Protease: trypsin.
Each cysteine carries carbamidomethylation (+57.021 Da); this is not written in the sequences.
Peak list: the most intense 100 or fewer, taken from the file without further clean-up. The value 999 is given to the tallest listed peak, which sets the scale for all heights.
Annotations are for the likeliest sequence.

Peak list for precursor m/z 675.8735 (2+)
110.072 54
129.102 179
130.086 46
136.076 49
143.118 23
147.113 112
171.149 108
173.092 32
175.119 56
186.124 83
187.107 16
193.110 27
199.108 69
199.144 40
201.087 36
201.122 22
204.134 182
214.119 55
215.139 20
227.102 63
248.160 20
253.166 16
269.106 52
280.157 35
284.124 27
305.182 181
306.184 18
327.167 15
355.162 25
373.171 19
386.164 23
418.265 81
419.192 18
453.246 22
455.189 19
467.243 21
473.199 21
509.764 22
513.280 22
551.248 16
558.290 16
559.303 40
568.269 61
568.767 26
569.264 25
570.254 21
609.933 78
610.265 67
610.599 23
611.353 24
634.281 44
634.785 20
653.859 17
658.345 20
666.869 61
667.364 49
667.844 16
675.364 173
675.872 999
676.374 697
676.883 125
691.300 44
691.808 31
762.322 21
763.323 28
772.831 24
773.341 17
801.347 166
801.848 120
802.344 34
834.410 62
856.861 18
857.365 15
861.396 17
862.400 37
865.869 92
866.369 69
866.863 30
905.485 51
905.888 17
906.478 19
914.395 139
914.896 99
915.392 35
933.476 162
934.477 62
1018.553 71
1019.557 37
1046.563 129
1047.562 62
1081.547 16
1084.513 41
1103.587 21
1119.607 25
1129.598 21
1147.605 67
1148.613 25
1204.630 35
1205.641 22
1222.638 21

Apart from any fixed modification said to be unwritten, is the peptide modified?
No, nothing to report.

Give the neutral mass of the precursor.
Multiplying (m/z − 1.00728) by 2 gives a neutral mass of 1349.732 Da.

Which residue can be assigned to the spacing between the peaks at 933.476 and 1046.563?
The two peaks differ by 113.087; this matches leucine or isoleucine (L/I), residue mass 113.084.

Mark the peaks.
y1 +K 147.113
y2 +G 204.134
y3 +T 305.182
y4 +L 418.265
y10 1081.547
b4 513.280
b7 +YTG 834.410
b8 +V 933.476
b8^2 467.243
b9 +L 1046.563
b10 +T 1147.605
b11 +G 1204.630
y1-H2O 129.102
y1-NH3 130.086
y2-H2O 186.124
y2-NH3 187.107
b2-NH3 253.166
b10-H2O 1129.598
a8 905.485
precursor-H2O^2 666.869
precursor^2 675.872
Y immonium 136.076
y3 iso1 306.184
precursor^2 iso1 676.374
b8 iso1 934.477
b9 iso1 1047.562
b10 iso1 1148.613
b11 iso1 1205.641

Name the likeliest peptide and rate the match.
IRNEYTGVLTGK, very strong

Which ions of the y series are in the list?
y1, y2, y3, y4 and y10.